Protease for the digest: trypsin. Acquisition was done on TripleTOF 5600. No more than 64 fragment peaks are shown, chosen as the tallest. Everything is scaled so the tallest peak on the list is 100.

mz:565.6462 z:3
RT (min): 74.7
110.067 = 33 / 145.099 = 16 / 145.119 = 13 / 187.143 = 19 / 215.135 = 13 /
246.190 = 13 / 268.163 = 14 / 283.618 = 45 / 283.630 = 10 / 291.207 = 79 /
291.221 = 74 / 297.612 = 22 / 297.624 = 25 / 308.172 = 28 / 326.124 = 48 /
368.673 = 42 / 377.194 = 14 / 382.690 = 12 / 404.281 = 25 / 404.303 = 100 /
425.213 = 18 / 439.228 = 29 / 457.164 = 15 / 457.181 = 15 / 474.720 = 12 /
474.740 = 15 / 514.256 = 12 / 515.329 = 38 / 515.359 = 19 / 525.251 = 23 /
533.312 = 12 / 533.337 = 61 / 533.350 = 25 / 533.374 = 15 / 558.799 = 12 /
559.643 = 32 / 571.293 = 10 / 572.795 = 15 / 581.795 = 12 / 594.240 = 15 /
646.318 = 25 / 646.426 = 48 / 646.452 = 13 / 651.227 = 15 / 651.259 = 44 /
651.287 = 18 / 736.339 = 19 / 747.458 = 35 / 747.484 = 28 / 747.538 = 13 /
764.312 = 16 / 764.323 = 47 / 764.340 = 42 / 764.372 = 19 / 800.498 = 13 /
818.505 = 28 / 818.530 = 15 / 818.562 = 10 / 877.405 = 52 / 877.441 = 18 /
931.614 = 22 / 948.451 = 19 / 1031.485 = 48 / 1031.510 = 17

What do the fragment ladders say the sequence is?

The precursor at m/z 565.6462 with charge 3+ has a neutral mass of 1693.917 Da.

y-ion ladder, read starting at the C-terminus, from H2O plus a proton (19.018):
y1 291.221: +272.203 = K(+144.10)
y2 404.303: +113.082 = L/I
y3 533.337: +129.034 = E
y4 646.426: +113.089 = L/I
y5 747.484: +101.058 = T
y6 818.505: +71.021 = A
Step from the final y ion to the whole peptide (MH+): 876.42 = residues left unassigned

The b ladder begins at 1.007 (a proton) and is read from the N-terminus:
b1 308.172: +307.165 = Y with the terminal +144.10
b2 457.164: +148.992 = C(+45.99)
b3 594.240: +137.076 = H
b4 651.259: +57.019 = G
b5 764.340: +113.081 = L/I
b6 877.405: +113.065 = L/I
b7 948.451: +71.046 = A

Peptide matched to the spectrum: [iTRAQ4plex]-YC[Methylthio]HGLLATLELK[iTRAQ4plex], computed mass 1693.914 Da. Caveat: nothing in these steps tells L from I.

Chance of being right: 0.99
Peak annotations:
291.221 → y1
297.624 → b3(2+)
308.172 → b1
326.124 → b4(2+)
404.303 → y2
457.164 → b2
474.740 → b7(2+)
515.329 → y3-H2O
525.251 → b8(2+)
533.337 → y3
559.643 → prec-H2O(3+)
572.795 → b9-H2O(2+)
581.795 → b9(2+)
594.240 → b3
646.318 → b10(2+)
646.426 → y4
651.259 → b4
736.339 → a5
747.484 → y5
764.340 → b5
800.498 → y6-H2O
818.505 → y6
877.405 → b6
948.451 → b7
1031.485 → b8-H2O